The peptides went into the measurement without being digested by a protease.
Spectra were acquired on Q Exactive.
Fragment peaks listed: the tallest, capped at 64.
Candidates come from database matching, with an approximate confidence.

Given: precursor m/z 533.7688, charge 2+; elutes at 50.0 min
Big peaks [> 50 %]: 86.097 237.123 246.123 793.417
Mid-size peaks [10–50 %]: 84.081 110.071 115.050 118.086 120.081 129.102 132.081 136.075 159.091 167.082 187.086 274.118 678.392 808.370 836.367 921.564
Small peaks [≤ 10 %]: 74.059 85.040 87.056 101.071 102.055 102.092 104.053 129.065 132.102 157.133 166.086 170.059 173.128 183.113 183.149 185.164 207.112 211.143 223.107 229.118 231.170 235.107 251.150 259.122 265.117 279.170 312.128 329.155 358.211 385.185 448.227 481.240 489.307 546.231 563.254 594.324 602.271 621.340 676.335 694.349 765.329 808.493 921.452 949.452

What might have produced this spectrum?
- SWDGRYALV, confident, 99%

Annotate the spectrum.
mz,ion
86.097,L/I immonium
793.417,y7
246.123,a2
136.075,Y immonium
118.086,y1
678.392,y6
274.118,b2
808.370,a7
836.367,b7
159.091,W immonium
231.170,y2
207.112,int. YA-CO
921.452,a8
949.452,b8
602.271,b5
235.107,int. YA
329.155,int. DGR
448.227,int. GRYA
765.329,b6

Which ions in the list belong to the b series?
b2, b5, b6, b7 and b8.